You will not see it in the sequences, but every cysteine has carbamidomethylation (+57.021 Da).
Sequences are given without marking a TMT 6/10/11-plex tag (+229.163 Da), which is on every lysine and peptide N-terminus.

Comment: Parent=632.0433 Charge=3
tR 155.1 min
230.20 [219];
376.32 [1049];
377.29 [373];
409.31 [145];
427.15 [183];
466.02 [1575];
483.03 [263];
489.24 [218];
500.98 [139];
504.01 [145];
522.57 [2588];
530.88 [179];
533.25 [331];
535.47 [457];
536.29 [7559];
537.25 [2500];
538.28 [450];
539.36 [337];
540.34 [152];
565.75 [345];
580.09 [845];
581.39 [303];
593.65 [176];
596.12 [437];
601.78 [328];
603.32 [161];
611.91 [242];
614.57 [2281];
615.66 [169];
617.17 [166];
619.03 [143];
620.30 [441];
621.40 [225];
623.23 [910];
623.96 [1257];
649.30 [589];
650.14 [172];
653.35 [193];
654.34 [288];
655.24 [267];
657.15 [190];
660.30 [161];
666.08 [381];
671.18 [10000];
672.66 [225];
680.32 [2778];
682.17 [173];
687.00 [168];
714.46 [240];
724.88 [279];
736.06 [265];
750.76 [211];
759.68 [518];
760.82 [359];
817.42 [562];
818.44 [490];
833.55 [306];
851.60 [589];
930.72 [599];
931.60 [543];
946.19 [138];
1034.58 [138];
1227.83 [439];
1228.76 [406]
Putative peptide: LPTLYLLDSICK
Estimated confidence: 99%
Mods: only the fixed ones
Formula: C82[13C]8H150N16[15N]2O23S
Monoisotopic mass: 1893.1051 Da
Error: +1.6 ppm
Bonds covered: 8 of 11
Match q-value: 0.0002
Organism: Paratrimastix pyriformis
Observed mass: 1893.108 Da
Peak assignments:
  376.32 y1+
  536.29 y2+
  649.30 y3+
  851.60 y5+
  483.03 y6++
  654.34 b4+
  817.42 b5+
  930.72 b6+
  466.02 b6++
  522.57 b7++
  580.09 b8++
  623.23 b9++
  680.32 b10++
  833.55 y5-H2O+
  614.57 b9-H2O++
  671.18 b10-H2O++
  377.29 y1+ isotope
  537.25 y2+ isotope
  650.14 y3+ isotope

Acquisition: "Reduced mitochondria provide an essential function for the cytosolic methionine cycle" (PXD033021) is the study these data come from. Sample organism: Paratrimastix pyriformis. Sample details: material: cells; tmt channels: differential centrifugation subcellular fractions (LOPIT). Digestion was done with trypsin. Instrument: Orbitrap Fusion (fragmentation by CID). Expect fragment mass errors of up to 0.5 m/z.